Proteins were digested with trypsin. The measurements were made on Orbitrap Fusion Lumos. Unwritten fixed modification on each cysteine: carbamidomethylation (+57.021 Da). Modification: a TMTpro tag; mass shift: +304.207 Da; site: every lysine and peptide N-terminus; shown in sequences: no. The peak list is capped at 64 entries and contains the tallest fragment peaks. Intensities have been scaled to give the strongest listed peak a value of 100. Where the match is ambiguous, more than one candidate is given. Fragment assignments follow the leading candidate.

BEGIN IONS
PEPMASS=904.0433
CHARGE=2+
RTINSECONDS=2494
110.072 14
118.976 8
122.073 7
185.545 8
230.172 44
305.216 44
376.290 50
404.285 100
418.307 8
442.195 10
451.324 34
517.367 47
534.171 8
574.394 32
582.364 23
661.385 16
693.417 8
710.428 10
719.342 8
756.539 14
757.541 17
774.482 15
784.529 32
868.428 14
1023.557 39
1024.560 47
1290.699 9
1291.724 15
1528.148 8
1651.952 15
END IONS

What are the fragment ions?
451.324 -> y1 +K; 582.364 -> y2 +M; 710.428 -> y3 +Q; 1023.557 -> y6 +PSE; 1290.699 -> y9 +GPL; 404.285 -> b1 +V; 517.367 -> b2 +L; 574.394 -> b3 +G; 784.529 -> b5 +PL; 376.290 -> a1; 756.539 -> a5; 442.195 -> int PSEQ; 305.216 -> cleaved tag; 1024.560 -> y6 iso1

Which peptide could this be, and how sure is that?
1. VLGPLPSEQMK (99%)

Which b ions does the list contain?
b1, b2, b3 and b5.

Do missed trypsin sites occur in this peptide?
None present.

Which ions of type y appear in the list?
y1, y2, y3, y6 and y9.

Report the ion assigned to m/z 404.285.
m/z 404.285 is assigned as b1, that is, the first residue (V), charge 1+.